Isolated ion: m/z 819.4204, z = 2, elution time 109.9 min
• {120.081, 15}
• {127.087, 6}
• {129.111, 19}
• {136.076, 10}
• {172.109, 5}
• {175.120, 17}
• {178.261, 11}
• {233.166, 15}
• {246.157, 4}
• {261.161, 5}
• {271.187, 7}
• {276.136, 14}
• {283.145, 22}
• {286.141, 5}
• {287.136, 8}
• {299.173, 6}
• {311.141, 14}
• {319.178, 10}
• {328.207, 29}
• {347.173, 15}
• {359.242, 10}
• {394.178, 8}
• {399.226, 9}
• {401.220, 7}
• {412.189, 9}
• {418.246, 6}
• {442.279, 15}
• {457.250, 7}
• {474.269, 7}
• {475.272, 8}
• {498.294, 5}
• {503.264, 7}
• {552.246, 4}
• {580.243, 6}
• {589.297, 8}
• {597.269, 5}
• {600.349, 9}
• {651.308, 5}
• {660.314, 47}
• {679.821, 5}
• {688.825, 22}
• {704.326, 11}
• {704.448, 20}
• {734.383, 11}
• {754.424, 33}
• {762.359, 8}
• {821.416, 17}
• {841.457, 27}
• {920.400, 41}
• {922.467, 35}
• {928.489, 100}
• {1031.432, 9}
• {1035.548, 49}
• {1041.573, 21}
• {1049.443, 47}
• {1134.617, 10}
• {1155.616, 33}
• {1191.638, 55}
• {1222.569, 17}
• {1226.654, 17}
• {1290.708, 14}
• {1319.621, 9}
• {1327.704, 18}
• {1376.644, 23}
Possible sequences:
1. YFTANISSPNTPGLR (near certain, 99%)
Elemental formula: C73H112N20O23 | Monoisotopic mass: 1636.8209 Da | Explained intensity: 36% | Bond coverage: 9 of 14
Fragment assignments:
120.081 → Imm-F
136.076 → Imm-Y
175.120 → y1
283.145 → a2
287.136 → int. TAN
299.173 → int. ANI
311.141 → b2
394.178 → b3-H2O
412.189 → b3
442.279 → y4
580.243 → b5-NH3
597.269 → b5
754.424 → y7
841.457 → y8
928.489 → y9
1041.573 → y10
1155.616 → y11
1226.654 → y12
1327.704 → y13
Another precursor seems to contribute: FAGAVGVLTSGSSGAVTR [z=2] - b3 276.136, b4 347.173, b6 503.264, y8 734.383, y9 821.416, y10 922.467, y11 1035.548, y12 1134.617, y13 1191.638, y14 1290.708

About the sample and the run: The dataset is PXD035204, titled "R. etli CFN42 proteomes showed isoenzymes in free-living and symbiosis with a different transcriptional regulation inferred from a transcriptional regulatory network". Material from Rhizobium etli CFN 42 was analysed. Sample conditions: strain: CFN42; material: bacteroids from root nodules; setting: symbiosis with Phaseolus vulgaris; time: 18 days post-inoculation. Digestion of the proteins employed trypsin. Mass spectrometer LTQ, fragmentation HCD.